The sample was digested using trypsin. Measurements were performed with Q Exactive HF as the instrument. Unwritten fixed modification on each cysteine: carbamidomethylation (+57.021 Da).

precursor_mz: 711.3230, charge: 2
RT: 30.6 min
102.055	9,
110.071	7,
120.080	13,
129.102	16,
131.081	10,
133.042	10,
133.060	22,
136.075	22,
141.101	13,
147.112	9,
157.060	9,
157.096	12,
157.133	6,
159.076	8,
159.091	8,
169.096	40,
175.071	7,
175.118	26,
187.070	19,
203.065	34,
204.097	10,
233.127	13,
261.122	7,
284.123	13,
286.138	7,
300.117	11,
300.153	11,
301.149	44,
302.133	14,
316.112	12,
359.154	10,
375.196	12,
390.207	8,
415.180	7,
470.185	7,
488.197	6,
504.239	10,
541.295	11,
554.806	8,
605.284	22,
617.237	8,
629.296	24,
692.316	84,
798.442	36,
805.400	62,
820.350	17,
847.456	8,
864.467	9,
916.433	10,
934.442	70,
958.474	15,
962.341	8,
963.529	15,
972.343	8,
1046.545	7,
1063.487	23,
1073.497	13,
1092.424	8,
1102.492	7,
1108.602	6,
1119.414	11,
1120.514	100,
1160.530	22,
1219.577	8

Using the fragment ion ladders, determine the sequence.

With m/z 711.3230 and charge 2+, the precursor has a neutral mass of 1420.631 Da.

y series (read from the C-terminus; start 19.018, water plus a proton):
y1 175.118: +156.100 = R
y3 375.196: +200.078 = a gap (could be A + E, in either order)
y4 504.239: +129.043 = E
y5 605.284: +101.045 = T
y6 692.316: +87.032 = S
y7 805.400: +113.084 = L/I
y8 934.442: +129.042 = E
y9 1063.487: +129.045 = E
y10 1120.514: +57.027 = G
y11 1219.577: +99.063 = V
Gap from the last y ion to MH+: 202.06 = a gap (could be A + M, or D + S, in either order)

Take a proton (1.007) as the start and read the b series from the N-terminus:
b2 203.065: +202.058 = a gap (could be A + M, or D + S, in either order)
b3 302.133: +99.068 = V
b4 359.154: +57.021 = G
b5 488.197: +129.043 = E
b6 617.237: +129.040 = E

Putting the steps together: {202.058}VGEELSTE{200.078}R. This is not a full sequence. Any L could be I.

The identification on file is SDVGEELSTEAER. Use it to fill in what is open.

The gap of 202.058 is SD, calculated 202.059.
The gap of 200.078 is AE, calculated 200.080.
Calculated mass 1420.632 Da; observed 1420.631 Da.

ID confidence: 99%
What each peak is: y_1 at 175.118 | y_3 at 375.196 | y_4 at 504.239 | y_5 at 605.284 | y_6 at 692.316 | y_7 at 805.400 | y_8 at 934.442 | y_9 at 1063.487 | y_10 at 1120.514 | y_11 at 1219.577 | b_2 at 203.065 | b_3 at 302.133 | b_4 at 359.154 | b_5 at 488.197 | b_6 at 617.237 | y_8-H2O at 916.433 | y_10-H2O at 1102.492 | b_3-H2O at 284.123 | b_5-H2O at 470.185 | a_2 at 175.071 | internal-VG-CO at 129.102 | internal-VG at 157.096 | internal-GE-CO at 159.076 | internal-GE at 187.070 | internal-VGE at 286.138 | internal-GEE at 316.112 | internal-VGEE at 415.180 | immonium E at 102.055